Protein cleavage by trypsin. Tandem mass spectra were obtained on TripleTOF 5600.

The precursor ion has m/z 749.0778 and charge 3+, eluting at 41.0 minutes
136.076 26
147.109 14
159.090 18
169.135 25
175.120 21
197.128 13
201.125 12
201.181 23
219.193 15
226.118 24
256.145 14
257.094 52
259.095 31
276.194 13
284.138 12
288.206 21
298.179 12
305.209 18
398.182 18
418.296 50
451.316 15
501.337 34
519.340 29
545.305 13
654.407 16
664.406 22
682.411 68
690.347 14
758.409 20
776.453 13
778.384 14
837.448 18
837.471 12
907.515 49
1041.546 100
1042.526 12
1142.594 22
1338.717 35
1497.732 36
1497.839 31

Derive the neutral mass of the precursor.
That works out to 2244.212 Da: (m/z − 1.00728) × 3.

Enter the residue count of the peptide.
The peptide is 16 residues long.

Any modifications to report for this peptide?
Yes, this peptide carries an iTRAQ 8-plex tag on the N-terminus.

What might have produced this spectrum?
(+304.21)-LTYPQPVTPWNVQELR
Match probability: 99%
Alternatives: none in contention

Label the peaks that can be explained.
* 1041.546 = y8
* 682.411 = b3
* 418.296 = b1
* 907.515 = b5
* 1338.717 = y11
* 501.337 = b2-H2O
* 519.340 = b2
* 136.076 = immonium Y
* 169.135 = internal PV-CO
* 226.118 = internal PQ
* 664.406 = b3-H2O
* 1142.594 = y9
* 288.206 = y2
* 175.120 = y1
* 758.409 = y6
* 159.090 = immonium W
* 398.182 = internal PWN
* 654.407 = a3
* 256.145 = internal PW-CO
* 197.128 = internal PV
* 545.305 = y4
* 284.138 = internal PW
* 201.125 = internal VT

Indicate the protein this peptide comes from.
DNA-directed RNA polymerase I subunit RPA1 (Polr1a, O35134), residues 473 to 488.

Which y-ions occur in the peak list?
y1, y2, y4, y6, y8, y9 and y11.

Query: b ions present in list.
b1, b2, b3 and b5.